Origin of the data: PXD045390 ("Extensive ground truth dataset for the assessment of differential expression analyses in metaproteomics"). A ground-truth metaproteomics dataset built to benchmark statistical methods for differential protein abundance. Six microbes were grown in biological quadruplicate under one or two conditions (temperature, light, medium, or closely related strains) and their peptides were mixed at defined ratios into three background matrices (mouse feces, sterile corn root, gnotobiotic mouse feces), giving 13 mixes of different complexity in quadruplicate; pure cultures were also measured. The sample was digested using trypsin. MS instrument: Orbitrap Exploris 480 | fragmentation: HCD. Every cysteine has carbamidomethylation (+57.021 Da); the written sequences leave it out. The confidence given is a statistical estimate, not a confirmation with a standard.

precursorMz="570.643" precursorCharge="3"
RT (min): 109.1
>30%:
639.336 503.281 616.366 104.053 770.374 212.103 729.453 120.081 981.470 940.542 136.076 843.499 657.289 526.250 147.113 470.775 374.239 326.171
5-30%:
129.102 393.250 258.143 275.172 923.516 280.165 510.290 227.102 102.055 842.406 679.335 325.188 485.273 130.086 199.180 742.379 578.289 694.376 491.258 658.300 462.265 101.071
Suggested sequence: IPEVAEMPNLIEVQK
How sure: 99%
Mods: none | Formula: C76H128N18O24S | Monoisotopic mass: 1708.9070 Da | Explained intensity: 83% | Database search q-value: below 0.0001 | Precursor neutral mass: 1708.907 Da
Peak annotations: 147.11 -> y1+, 275.17 -> y2+, 374.24 -> y3+, 503.28 -> y4+, 616.37 -> y5+, 729.45 -> y6+, 843.50 -> y7+, 940.54 -> y8+, 470.78 -> y8++, 510.29 -> b5+, 639.34 -> b6+, 770.37 -> b7+, 981.47 -> b9+, 129.10 -> y1-H2O+, 130.09 -> y1-NH3+, 258.14 -> y2-NH3+, 485.27 -> y4-H2O+, 923.52 -> y8-NH3+, 462.27 -> y8-NH3++, 742.38 -> a7+, 212.10 -> internal PN, 227.10 -> internal PE, 325.19 -> internal PNL, 326.17 -> internal PEV, 526.25 -> internal PEVAE, 657.29 -> internal PEVAEM, 101.07 -> Q immonium, 102.06 -> E immonium, 104.05 -> M immonium